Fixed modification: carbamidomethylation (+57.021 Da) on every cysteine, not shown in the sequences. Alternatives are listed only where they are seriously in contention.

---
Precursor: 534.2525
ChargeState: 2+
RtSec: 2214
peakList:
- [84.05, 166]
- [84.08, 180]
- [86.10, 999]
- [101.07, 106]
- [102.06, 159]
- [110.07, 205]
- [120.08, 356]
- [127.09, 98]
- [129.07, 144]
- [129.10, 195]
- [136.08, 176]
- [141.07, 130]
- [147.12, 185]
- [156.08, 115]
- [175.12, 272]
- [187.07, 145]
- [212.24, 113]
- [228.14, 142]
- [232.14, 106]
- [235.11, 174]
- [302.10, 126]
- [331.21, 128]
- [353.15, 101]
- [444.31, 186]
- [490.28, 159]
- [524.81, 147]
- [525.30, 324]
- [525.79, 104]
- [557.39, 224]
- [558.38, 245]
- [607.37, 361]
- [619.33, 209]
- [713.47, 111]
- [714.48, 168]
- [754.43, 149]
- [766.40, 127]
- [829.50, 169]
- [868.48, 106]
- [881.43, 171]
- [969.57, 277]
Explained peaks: {"y1 +R": 175.12, "y4 +MAI": 490.28, "y5 +E": 619.33, "y6 +F": 766.40, "y7 +D": 881.43, "b2 +AD": 187.07, "b3 +D": 302.10, "E-H2O immonium": 84.05, "L/I immonium": 86.10, "E immonium": 102.06, "F immonium": 120.08}
Putative peptide: ADDFEMAIR (very strong, 99%)
Modified residues: none
Bond coverage: 5 of 8
Protein's organism: Homo sapiens
Observed mass: 1066.490 Da
Order not fixed by the main ion series: A1-D2, M6-I8

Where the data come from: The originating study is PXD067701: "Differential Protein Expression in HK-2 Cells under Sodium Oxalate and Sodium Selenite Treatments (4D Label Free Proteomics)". The sample was prepared from Homo sapiens. Conditions of this sample: strain: HK-2; material: cells. Digestion was done with trypsin. MS instrument: Q Exactive | fragmentation: HCD.